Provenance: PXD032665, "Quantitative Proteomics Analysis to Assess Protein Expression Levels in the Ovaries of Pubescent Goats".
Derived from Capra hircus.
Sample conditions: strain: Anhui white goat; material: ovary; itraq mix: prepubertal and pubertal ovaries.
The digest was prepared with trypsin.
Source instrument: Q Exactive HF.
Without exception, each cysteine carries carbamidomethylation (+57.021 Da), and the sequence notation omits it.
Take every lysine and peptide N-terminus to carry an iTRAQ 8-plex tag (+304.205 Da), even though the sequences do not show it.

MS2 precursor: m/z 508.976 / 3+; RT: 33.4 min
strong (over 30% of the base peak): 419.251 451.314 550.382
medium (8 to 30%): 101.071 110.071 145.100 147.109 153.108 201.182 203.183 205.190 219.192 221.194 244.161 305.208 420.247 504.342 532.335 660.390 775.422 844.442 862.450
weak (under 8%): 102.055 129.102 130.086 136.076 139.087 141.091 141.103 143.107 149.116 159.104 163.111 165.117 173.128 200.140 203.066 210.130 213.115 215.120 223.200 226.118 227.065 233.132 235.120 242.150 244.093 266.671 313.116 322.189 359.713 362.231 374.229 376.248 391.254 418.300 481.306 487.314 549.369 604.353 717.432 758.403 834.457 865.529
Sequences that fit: {"NIQDSIVK": "firm"}
PTMs: only the fixed ones
Intensity explained: 52%
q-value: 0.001
Peaks accounted for: b1 at 419.251 | y1 at 451.314 | y2 at 550.382 | b2 at 532.335 | b4 at 775.422 | b5-H2O at 844.442 | b5 at 862.450 | a2 at 504.342 | Imm-Q at 101.071 | tag ion at 305.208 | b3 at 660.390 | QD internal at 244.093 | a1 at 391.254 | a5 at 834.457 | DS internal at 203.066 | y5 at 865.529